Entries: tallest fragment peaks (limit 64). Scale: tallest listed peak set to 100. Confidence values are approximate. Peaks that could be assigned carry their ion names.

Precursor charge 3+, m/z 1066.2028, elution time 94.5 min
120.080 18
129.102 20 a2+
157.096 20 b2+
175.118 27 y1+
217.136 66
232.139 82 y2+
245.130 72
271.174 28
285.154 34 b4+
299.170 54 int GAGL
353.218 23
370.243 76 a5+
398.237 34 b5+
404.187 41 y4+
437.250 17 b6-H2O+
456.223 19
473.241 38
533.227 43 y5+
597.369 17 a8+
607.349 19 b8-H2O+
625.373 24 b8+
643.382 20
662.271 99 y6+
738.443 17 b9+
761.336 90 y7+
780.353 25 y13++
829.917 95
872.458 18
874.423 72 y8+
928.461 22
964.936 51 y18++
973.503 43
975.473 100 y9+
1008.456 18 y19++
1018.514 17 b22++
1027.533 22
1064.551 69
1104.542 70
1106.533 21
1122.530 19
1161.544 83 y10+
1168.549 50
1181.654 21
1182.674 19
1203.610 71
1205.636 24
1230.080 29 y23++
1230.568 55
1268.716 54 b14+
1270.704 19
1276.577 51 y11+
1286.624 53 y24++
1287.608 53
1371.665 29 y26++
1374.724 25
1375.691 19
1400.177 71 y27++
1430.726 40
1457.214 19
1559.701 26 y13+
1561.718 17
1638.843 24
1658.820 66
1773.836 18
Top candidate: VGAGLGGLLTDKVSPTGGGPWDWTLVEEGDGR
Posterior probability: 99%
Formula: C141H218N38O47
Calculated mass: 3195.5837 Da
Explained intensity: 54%
Protein match: AP-5 complex subunit beta-1 (AP5B1, Q2VPB7)
Order not shown by the fragments: V1-G2, A3-G4, G7-L8, T10-V13, P15-G19, P20-W21, G29-D30

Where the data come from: The biological material was derived from Homo sapiens. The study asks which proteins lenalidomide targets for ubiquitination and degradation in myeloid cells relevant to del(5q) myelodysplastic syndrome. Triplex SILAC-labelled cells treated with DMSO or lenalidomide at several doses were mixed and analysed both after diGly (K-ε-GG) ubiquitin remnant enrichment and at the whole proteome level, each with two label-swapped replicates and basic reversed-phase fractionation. The protease used was trypsin. For these spectra the fragmentation method was HCD.